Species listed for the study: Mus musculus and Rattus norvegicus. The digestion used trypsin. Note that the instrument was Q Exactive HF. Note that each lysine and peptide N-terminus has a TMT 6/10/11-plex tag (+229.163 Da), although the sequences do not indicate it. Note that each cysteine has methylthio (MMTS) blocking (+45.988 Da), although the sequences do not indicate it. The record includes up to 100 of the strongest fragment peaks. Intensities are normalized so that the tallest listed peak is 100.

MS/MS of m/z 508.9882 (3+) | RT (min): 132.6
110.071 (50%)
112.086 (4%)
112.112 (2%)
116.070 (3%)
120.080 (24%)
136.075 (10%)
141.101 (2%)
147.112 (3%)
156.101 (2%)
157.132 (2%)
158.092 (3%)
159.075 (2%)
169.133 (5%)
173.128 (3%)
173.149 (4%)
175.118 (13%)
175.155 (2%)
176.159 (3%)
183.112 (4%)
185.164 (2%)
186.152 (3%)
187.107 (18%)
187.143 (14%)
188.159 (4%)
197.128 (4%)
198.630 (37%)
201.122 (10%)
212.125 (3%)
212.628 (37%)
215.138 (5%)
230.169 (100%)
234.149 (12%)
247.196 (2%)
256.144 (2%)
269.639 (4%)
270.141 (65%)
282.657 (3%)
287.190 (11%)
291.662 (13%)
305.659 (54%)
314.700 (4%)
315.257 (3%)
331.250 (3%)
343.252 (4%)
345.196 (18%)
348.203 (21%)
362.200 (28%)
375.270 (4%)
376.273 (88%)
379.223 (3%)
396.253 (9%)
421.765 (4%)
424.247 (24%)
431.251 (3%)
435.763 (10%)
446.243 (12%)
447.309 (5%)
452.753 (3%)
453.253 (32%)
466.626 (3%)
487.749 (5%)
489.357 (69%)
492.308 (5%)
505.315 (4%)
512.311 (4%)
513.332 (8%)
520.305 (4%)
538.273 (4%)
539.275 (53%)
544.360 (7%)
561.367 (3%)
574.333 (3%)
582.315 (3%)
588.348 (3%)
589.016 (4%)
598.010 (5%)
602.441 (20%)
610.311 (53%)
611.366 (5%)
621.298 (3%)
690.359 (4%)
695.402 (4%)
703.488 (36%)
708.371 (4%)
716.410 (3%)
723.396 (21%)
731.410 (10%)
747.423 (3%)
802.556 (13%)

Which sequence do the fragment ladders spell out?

For precursor m/z 508.9882 and charge 3+: neutral mass 1523.943 Da.

y ladder, read from the C-terminal end, beginning with water plus a proton (19.018):
y1 376.273: +357.255 = K(+229.16)
y2 489.357: +113.084 = L/I
y3 602.441: +113.084 = L/I
y4 703.488: +101.047 = T
y5 802.556: +99.068 = V
Gap between the last y ion and the whole peptide (MH+): 722.39 = residues not identified by this step

b ions read from the N-terminal end; the starting point is a proton (1.007):
b1 287.190: +286.183 = G with the terminal +229.16
b2 424.247: +137.057 = H
b3 539.275: +115.028 = D
b4 610.311: +71.036 = A
b5 723.396: +113.085 = L/I

It matches GHDAIVTLLK, which is 1523.944 Da by calculation. These steps cannot tell L from I.

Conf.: 99%
Peak assignments: {"376.273": "y1", "489.357": "y2", "602.441": "y3", "703.488": "y4", "802.556": "y5", "287.190": "b1", "424.247": "b2", "212.628": "b2²⁺", "539.275": "b3", "270.141": "b3²⁺", "610.311": "b4", "305.659": "b4²⁺", "723.396": "b5", "362.200": "b5²⁺", "611.366": "y9-NH3²⁺", "453.253": "b7-H2O²⁺", "396.253": "a2", "582.315": "a4", "695.402": "a5", "173.128": "int(VT-CO)", "183.112": "int(VT-H2O)", "187.143": "int(TL-CO)", "197.128": "int(TL-H2O)", "201.122": "int(VT)", "215.138": "int(TL)", "110.071": "imm. H", "230.169": "intact tag"}